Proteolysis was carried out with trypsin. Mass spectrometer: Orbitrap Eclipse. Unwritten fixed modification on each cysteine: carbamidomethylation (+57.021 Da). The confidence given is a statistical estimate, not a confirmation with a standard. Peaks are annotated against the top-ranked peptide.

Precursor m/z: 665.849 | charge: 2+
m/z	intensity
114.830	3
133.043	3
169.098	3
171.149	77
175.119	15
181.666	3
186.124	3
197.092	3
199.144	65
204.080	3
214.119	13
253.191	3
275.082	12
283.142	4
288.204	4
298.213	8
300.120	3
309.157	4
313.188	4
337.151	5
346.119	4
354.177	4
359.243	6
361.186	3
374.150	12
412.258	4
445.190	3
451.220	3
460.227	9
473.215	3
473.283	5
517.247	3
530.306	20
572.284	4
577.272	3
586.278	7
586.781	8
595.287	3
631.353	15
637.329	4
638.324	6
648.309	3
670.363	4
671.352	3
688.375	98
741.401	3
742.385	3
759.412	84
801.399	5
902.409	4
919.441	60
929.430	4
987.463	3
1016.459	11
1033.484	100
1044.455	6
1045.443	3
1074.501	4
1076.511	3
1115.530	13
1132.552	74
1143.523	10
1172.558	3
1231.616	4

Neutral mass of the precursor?
Multiplying (m/z − 1.00728) by 2 gives a neutral mass of 1329.683 Da.

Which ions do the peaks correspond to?
imm C(cam) = 133.043, a2 = 171.149, y1 = 175.119, int(VN-CO) = 186.124, b2 = 199.144, int(VN) = 214.119, int(NC) = 275.082, y2 = 288.204, b3 = 298.213, int(VVN) = 313.188, int(NCA) = 346.119, y3 = 359.243, int(VNC) = 374.150, b4 = 412.258, int(VNCA) = 445.190, y9-H2O^2+ = 451.220, y9^2+ = 460.227, int(VVNC) = 473.215, y4 = 473.283, y10^2+ = 517.247, y5 = 530.306, b5 = 572.284, y6 = 631.353, y7-H2O = 670.363, y7-NH3 = 671.352, y7 = 688.375, y8-H2O = 741.401, y8-NH3 = 742.385, y8 = 759.412, b8 = 801.399, y9-NH3 = 902.409, y9 = 919.441, y10-NH3 = 1016.459, y10 = 1033.484, y11-NH3 = 1115.530, y11 = 1132.552, y12 = 1231.616

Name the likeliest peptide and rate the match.
VVVNCAGTGNAIR (prob. 99%)